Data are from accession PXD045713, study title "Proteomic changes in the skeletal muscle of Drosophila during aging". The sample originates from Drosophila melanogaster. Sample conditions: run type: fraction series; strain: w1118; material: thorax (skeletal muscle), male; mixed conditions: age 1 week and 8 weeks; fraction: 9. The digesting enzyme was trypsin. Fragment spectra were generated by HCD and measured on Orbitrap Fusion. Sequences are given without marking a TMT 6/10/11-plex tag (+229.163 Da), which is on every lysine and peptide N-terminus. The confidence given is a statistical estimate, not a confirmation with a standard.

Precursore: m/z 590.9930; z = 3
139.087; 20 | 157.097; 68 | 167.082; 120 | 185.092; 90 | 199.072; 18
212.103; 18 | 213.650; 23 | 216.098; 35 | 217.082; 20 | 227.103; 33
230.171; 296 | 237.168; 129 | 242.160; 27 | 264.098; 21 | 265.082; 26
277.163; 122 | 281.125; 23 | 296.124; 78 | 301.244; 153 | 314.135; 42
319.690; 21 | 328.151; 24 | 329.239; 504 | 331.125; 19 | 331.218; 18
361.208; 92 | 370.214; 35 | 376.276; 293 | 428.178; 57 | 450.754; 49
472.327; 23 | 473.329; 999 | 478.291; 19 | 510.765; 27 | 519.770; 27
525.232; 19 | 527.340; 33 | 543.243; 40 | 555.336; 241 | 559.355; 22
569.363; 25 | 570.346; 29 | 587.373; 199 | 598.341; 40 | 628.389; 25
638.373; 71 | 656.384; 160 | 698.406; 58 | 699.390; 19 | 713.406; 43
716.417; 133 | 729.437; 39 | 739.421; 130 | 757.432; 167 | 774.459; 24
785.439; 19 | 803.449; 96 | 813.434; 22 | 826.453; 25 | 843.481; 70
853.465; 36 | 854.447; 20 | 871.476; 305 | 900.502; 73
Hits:
  VPETTNPSENPK [99%]
Modified residues: only the fixed ones; Chemical formula: C71[13C]8H129N17[15N]2O26; Monoisotopic mass: 1769.9565 Da; Mass error: +0.4 ppm; Cleavages seen: 10 of 11; Protein: Transcription factor BTF3 (uncNacbeta, Q9VPR2); Protein positions: 191-202; Neutral mass: 1769.957 Da; Order not shown by the fragments: P2-E3
Fragment matches:
139.087; 20 unassigned | 157.097; 68 internal PS-CO | 167.082; 120 internal PS-H2O | 185.092; 90 internal PS | 199.072; 18 internal SE-H2O
212.103; 18 internal NP | 213.650; 23 unassigned | 216.098; 35 internal TN | 217.082; 20 internal SE | 227.103; 33 internal PE
230.171; 296 tag ion | 237.168; 129 y2++ | 242.160; 27 unassigned | 264.098; 21 unassigned | 265.082; 26 unassigned
277.163; 122 unassigned | 281.125; 23 unassigned | 296.124; 78 internal PSE-H2O | 301.244; 153 a1 | 314.135; 42 internal PSE
319.690; 21 unassigned | 328.151; 24 internal PET | 329.239; 504 b1 | 331.125; 19 internal SEN | 331.218; 18 unassigned
361.208; 92 unassigned | 370.214; 35 unassigned | 376.276; 293 y1 | 428.178; 57 internal NPSE | 450.754; 49 y6++
472.327; 23 unassigned | 473.329; 999 y2 | 478.291; 19 unassigned | 510.765; 27 unassigned | 519.770; 27 unassigned
525.232; 19 internal PSENP | 527.340; 33 a3 | 543.243; 40 internal PETTN | 555.336; 241 b3 | 559.355; 22 unassigned
569.363; 25 y3-H2O | 570.346; 29 y3-NH3 | 587.373; 199 y3 | 598.341; 40 unassigned | 628.389; 25 a4
638.373; 71 b4-H2O | 656.384; 160 b4 | 698.406; 58 y4-H2O | 699.390; 19 y4-NH3 | 713.406; 43 unassigned
716.417; 133 y4 | 729.437; 39 a5 | 739.421; 130 b5-H2O | 757.432; 167 b5 | 774.459; 24 unassigned
785.439; 19 y5-H2O | 803.449; 96 y5 | 813.434; 22 unassigned | 826.453; 25 unassigned | 843.481; 70 a6
853.465; 36 b6-H2O | 854.447; 20 b6-NH3 | 871.476; 305 b6 | 900.502; 73 y6